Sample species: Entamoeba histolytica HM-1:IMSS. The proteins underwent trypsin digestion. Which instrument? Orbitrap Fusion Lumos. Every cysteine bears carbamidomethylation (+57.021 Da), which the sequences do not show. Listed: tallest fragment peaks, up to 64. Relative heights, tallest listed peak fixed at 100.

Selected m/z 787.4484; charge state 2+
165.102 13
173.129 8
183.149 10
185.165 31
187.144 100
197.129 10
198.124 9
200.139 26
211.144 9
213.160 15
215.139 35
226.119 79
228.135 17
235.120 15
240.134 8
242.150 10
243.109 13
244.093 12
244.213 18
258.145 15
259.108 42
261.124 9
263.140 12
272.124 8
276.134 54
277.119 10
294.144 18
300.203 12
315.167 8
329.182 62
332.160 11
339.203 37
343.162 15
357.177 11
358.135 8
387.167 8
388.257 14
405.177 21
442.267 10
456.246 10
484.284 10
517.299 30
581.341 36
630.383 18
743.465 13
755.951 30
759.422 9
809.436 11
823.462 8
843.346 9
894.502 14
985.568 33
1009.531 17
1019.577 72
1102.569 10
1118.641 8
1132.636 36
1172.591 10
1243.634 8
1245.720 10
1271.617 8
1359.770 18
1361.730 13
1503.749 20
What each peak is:
* 187.14 = a2+
* 197.13 = b2-H2O+
* 215.14 = b2+
* 258.15 = y2-NH3+
* 329.18 = b3+
* 388.26 = y3+
* 442.27 = b4+
* 484.28 = y8-H2O++
* 517.30 = y4+
* 630.38 = y5+
* 743.47 = y6+
* 985.57 = y8+
* 1132.64 = y9+
* 1245.72 = y10+
* 1359.77 = y11+
Rank 1: TINLFNQLIELQK
Confidence: confident, 99%
Runners-up: -
Modifications: none
Theoretical neutral mass: 1572.8875 Da
Precursor mass error: -3.4 ppm
Explained intensity: 32%
Bond coverage: 8 of 12
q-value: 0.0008
Protein's organism: Entamoeba histolytica
Observed mass: 1572.882 Da
Order not shown by the fragments: T1-I2, N6-Q7, L11-K13
Likely interfering peptide: NQDLQDEITSINTQLAEAVEK [z=3] - b2+ 243.11, b3+ 358.14, y7+ 759.42, b7+ 843.35, y10+ 1102.57